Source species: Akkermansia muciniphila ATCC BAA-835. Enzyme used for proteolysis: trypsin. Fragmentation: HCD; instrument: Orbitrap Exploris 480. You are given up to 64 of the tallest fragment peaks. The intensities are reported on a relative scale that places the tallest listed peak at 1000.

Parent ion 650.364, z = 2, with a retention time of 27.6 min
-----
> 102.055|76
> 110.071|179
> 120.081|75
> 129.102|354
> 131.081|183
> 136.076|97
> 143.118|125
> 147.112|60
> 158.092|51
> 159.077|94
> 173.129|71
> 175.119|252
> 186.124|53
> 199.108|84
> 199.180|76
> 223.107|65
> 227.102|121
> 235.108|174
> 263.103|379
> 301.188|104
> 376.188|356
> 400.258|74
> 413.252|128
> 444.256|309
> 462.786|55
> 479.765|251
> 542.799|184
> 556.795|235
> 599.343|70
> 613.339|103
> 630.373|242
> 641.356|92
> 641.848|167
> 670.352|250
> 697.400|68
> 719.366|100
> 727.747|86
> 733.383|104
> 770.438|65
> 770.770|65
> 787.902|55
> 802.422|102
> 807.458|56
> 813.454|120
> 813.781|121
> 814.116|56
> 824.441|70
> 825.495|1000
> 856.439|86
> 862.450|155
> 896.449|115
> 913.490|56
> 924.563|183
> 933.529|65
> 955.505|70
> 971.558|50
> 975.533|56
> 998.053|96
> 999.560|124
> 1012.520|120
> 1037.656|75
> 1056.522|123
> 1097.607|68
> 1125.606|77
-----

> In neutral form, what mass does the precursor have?
Evaluating 2 × (m/z − 1.00728) gives 1298.713 Da.

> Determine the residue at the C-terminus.
Arginine, symbol R.

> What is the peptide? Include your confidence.
LLDRGDWVGIR [99%]

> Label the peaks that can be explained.
158.092 y1-NH3; 175.119 y1; 199.180 a2; 479.765 y8++; 630.373 y5; 641.356 precursor-H2O++; 641.848 precursor-NH3++; 670.352 b6; 802.422 y7; 856.439 b7; 955.505 b8; 1012.520 b9; 1056.522 y9-NH3; 1097.607 a10; 1125.606 b10

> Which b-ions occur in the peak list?
b6, b7, b8, b9 and b10.